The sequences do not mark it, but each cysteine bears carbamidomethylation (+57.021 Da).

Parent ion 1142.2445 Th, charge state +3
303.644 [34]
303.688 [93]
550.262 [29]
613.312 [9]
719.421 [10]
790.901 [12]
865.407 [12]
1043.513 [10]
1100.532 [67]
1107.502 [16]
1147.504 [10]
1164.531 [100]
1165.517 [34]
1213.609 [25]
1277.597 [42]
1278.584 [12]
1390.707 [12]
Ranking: {"IVSQTTSNLTTAAQYAAIEALIGNQDTVEVM(ox)R": "60%"}
Observed mass: 3423.712 Da
Ion assignments:
* 550.262 = y4+
* 613.312 = b6-NH3+
* 865.407 = y7+
* 1043.513 = y9-CH4SO+
* 1100.532 = y10-CH4SO+
* 1107.502 = y9+
* 1147.504 = y10-NH3+
* 1164.531 = y10+
* 1213.609 = y11-CH4SO+
* 1277.597 = y11+
* 1390.707 = y12+

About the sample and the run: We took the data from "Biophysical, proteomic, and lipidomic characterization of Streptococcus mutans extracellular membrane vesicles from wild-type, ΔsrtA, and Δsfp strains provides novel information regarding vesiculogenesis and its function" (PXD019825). Sample: Streptococcus mutans serotype C. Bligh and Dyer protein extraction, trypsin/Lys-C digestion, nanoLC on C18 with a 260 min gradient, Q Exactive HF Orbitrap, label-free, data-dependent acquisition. Recorded for this sample: material: cytoplasmic membrane; medium: Terleckyj defined medium; genotype: wild type. Proteolysis was carried out with trypsin. Mass spectrometer used: Q Exactive HF.